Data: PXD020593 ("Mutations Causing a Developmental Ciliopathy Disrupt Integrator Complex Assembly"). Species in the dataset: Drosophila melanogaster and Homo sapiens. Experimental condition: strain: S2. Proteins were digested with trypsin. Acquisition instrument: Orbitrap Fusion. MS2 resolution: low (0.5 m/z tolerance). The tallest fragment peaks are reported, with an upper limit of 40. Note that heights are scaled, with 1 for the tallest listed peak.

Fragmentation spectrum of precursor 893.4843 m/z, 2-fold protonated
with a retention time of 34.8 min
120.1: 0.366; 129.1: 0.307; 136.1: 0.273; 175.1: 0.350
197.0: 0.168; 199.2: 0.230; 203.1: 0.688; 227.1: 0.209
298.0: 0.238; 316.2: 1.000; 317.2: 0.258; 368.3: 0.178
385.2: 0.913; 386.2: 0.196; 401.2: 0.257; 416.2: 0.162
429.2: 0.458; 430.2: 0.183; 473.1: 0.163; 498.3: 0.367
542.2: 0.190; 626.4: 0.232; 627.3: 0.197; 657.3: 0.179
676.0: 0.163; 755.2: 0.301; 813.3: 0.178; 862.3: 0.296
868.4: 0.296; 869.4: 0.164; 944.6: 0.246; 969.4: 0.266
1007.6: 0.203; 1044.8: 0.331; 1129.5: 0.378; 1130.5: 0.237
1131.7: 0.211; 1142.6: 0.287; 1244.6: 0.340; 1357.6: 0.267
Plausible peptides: {"MALILDC(+57.02)TLEQLPLR": 0.99}
Formula: C78H136N20O23S2 | Calculated mass: 1784.9529 Da | Mass error: +0.7 ppm | Share of listed intensity explained: 64% | Protein match: STING ER exit protein (Steep1, Q9V412) | Protein's organism: Drosophila melanogaster | Measured neutral mass: 1784.954 Da | Order taken from the database: M1-A2, L9-E10, P13-L14
Labelled peaks:
120.1: 0.366 = ?; 129.1: 0.307 = ?; 136.1: 0.273 = ?; 175.1: 0.350 = y1+
197.0: 0.168 = ?; 199.2: 0.230 = ?; 203.1: 0.688 = b2+; 227.1: 0.209 = ?
298.0: 0.238 = b3-H2O+; 316.2: 1.000 = b3+; 317.2: 0.258 = ?; 368.3: 0.178 = y3-NH3+
385.2: 0.913 = y3+; 386.2: 0.196 = y3+ M+1; 401.2: 0.257 = a4+; 416.2: 0.162 = ?
429.2: 0.458 = b4+; 430.2: 0.183 = b4+ M+1; 473.1: 0.163 = ?; 498.3: 0.367 = y4+
542.2: 0.190 = b5+; 626.4: 0.232 = y5+; 627.3: 0.197 = ?; 657.3: 0.179 = b6+
676.0: 0.163 = ?; 755.2: 0.301 = ?; 813.3: 0.178 = ?; 862.3: 0.296 = ?
868.4: 0.296 = y7+; 869.4: 0.164 = y7+ M+1; 944.6: 0.246 = ?; 969.4: 0.266 = y8+
1007.6: 0.203 = ?; 1044.8: 0.331 = ?; 1129.5: 0.378 = y9+; 1130.5: 0.237 = y9+ M+1
1131.7: 0.211 = ?; 1142.6: 0.287 = b10-H2O+; 1244.6: 0.340 = y10+; 1357.6: 0.267 = y11+